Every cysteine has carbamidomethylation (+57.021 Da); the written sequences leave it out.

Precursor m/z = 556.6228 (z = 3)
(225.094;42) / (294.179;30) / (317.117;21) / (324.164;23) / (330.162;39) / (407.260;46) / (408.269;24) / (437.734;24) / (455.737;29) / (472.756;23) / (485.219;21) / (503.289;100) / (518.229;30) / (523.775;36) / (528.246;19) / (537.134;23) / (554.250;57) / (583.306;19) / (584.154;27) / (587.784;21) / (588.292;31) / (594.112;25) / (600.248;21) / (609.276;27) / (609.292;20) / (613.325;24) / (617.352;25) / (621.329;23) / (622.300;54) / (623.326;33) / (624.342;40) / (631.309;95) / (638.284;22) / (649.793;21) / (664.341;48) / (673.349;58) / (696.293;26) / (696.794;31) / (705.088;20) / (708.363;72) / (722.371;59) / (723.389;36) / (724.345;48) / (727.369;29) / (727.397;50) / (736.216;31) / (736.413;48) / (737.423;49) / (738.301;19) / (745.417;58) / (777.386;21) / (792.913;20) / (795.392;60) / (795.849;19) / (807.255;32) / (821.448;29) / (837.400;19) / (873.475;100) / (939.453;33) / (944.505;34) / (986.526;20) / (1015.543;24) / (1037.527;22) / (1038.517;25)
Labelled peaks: 225.094 (b2); 294.179 (y2); 324.164 (b3); 330.162 (internal VTE); 407.260 (y3); 472.756 (y8 2+); 554.250 (b5); 613.325 (y11-H2O 2+); 622.300 (b12-H2O 2+); 623.326 (y5); 631.309 (b12 2+); 664.341 (y12-NH3 2+); 724.345 (b7); 736.413 (y6); 777.386 (b8-H2O); 795.392 (b8); 873.475 (y7); 944.505 (y8); 1015.543 (y9)
Top hit: SHVTEVAAHLTDLFK, 0.99
Calculated mass: 1666.8679 Da
Precursor mass error: -12.8 ppm
Measured neutral mass: 1666.847 Da
Residues whose order the peaks leave open: S1-H2, T4-E5, T11-D12, F14-K15

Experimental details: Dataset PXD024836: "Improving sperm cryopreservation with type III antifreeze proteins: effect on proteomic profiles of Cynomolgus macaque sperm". Experimental condition: organism: Macaca fascicularis; material: sperm. Digest: trypsin. The mass spectrometer used for acquisition was timsTOF Pro.